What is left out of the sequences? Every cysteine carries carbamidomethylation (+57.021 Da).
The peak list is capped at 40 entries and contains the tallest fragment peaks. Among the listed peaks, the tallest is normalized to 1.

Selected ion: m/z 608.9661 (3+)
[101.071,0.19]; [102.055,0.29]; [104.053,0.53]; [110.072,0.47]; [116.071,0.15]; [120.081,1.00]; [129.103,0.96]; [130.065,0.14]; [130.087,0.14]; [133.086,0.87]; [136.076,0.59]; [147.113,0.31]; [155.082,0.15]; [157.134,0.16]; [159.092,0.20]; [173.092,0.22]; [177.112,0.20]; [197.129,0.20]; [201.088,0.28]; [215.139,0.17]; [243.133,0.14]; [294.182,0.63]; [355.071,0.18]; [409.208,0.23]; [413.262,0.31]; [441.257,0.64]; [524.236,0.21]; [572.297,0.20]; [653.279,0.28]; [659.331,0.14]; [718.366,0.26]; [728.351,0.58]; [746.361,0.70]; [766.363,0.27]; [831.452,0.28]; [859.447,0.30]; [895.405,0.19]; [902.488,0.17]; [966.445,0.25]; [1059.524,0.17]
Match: RGQVMSSLAELEDDFK (prob. 99%)
Modifications: none; Chemical formula: C77H125N21O28S; From protein: Interleukin-32 (IL32, P24001); Location: 82-97; Protein's organism: Homo sapiens
Peak identities:
120.081  immonium F
129.103  y(1)-H2O+
746.361  b(7)+
441.257  b(4)+
294.182  y(2)+
728.351  b(7)-H2O+
104.053  immonium M
147.113  y(1)+
413.262  a(4)+
859.447  b(8)+
102.055  immonium E
201.088  int AE
653.279  y(5)+
831.452  a(8)+
766.363  y(6)+
718.366  a(7)+
966.445  y(8)+
409.208  y(3)+
173.092  int AE-CO
524.236  y(4)+
572.297  b(5)+
895.405  y(7)+
101.071  immonium Q
1059.524  b(10)+
215.139  int EL-CO
659.331  b(6)+
243.133  int EL
130.087  y(1)-NH3+

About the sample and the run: The sample was prepared from Homo sapiens. Recorded for this sample: strain: EBV-transformed B-lymphoblastoid cell line; material: cells; medium: RPMI with 10% fetal calf serum; extract: HLA-DQ bound peptides, anti-DQ affinity purification and acid elution; method: nano-LC C18, Q Exactive data-dependent acquisition, positive mode. The fragmentation method was HCD.